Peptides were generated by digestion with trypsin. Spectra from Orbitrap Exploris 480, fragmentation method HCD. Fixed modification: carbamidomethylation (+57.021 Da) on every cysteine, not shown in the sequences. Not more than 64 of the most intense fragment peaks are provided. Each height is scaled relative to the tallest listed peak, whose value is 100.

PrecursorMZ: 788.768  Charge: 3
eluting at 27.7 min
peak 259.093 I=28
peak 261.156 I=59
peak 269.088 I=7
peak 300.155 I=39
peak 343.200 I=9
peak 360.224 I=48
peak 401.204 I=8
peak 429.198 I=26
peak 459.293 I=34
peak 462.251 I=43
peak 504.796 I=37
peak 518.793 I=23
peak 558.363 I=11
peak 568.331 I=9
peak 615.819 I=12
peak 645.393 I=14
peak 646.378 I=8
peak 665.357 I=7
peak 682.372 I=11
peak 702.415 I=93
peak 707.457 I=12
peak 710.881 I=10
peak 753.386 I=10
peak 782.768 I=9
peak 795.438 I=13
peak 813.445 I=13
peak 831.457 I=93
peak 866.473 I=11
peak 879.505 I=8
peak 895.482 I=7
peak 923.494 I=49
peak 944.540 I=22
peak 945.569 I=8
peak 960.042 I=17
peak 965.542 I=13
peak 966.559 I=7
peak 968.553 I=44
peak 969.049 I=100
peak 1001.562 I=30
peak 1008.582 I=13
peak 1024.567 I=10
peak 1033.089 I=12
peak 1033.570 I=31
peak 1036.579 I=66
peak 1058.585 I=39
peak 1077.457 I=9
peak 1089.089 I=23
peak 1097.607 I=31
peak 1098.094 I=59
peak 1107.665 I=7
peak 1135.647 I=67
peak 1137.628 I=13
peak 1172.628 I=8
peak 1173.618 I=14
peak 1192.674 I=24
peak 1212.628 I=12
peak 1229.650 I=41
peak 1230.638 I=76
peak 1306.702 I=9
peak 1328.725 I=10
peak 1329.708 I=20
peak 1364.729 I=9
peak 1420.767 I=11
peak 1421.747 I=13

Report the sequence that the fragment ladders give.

Precursor m/z = 788.768, charge = 3+, neutral mass = 2363.282 Da.

y ladder from the C-terminus, baseline water + proton = 19.018:
y2 261.156: +242.138 = a gap that fits E + L/I, or K + N (order open)
y3 360.224: +99.068 = V
y4 459.293: +99.069 = V
y5 558.363: +99.070 = V
y6 645.393: +87.030 = S
y7 702.415: +57.022 = G
y8 831.457: +129.042 = E
y9 944.540: +113.083 = L/I
y10 1001.562: +57.022 = G
y11 1058.585: +57.023 = G
y12 1172.628: +114.043 = N
y13 1229.650: +57.022 = G
y14 1328.725: +99.075 = V
The gap from the last y ion to the whole peptide (MH+) is 1035.56, which corresponds to an unassigned stretch

For the b series, read from the N-terminus and start from a proton (1.007):
b 300.155: +299.148 = a gap that fits L/I + W (order open)
b 429.198: +129.043 = E
b 795.438: +366.240 = an unassigned stretch
b 923.494: +128.056 = Q
b 1036.579: +113.085 = L/I
b 1135.647: +99.068 = V
b 1192.674: +57.027 = G
b 1306.702: +114.028 = N

Putting the steps together: <299.148>E<366.240>QLVGNGGLEGSVVV<242.138>. This is not a full sequence. L is written for L/I.

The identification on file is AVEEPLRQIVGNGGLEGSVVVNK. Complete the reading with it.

299.148 Da is AVE, whose residues add up to 299.148.
366.240 Da is PLR, whose residues add up to 366.238.
242.138 Da is NK, whose residues add up to 242.138.
The peptide's calculated mass is 2363.281 Da.

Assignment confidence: 99%
Explained peaks: {"259.09": "int EE", "261.16": "y2", "300.16": "b3", "343.20": "y3-17", "360.22": "y3", "401.20": "a4", "429.20": "b4", "459.29": "y4", "462.25": "b8^2", "518.79": "b9^2", "558.36": "y5", "568.33": "b10^2", "645.39": "y6", "682.37": "b13^2", "702.42": "y7", "707.46": "int PLRQIV", "710.88": "b14^2", "782.77": "p-18^3", "795.44": "b7", "813.45": "y8-18", "831.46": "y8", "923.49": "b8", "944.54": "y9", "960.04": "y19-17^2", "968.55": "y19^2", "969.05": "y19^2 isotope", "1001.56": "y10", "1008.58": "a9", "1024.57": "y20-17^2", "1036.58": "b9", "1058.59": "y11", "1089.09": "y21-17^2", "1135.65": "b10", "1172.63": "y12", "1192.67": "b11", "1212.63": "y13-17", "1229.65": "y13", "1306.70": "b12", "1328.73": "y14", "1420.77": "b14"}